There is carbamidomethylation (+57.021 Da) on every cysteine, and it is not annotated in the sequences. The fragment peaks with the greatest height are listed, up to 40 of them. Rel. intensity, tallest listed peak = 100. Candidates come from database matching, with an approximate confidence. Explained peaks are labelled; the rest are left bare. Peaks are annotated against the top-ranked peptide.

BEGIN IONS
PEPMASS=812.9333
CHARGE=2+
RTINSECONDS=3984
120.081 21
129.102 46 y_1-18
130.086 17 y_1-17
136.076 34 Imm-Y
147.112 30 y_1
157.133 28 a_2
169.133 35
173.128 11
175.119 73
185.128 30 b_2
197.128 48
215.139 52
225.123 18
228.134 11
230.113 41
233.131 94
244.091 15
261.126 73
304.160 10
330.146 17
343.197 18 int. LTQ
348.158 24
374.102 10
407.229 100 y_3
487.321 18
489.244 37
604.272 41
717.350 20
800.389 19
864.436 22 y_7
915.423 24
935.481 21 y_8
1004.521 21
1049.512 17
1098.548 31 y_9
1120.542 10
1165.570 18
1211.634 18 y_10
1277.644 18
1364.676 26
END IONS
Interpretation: ALTQLYATNEIPYK
Confidence: confident
Other contenders: none close
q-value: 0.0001
Observed mass: 1623.852 Da
Order taken from the database: A1-L2, T3-Q4, T8-I11, P12-Y13

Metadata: Digestion of the proteins employed trypsin. Acquired on Q Exactive.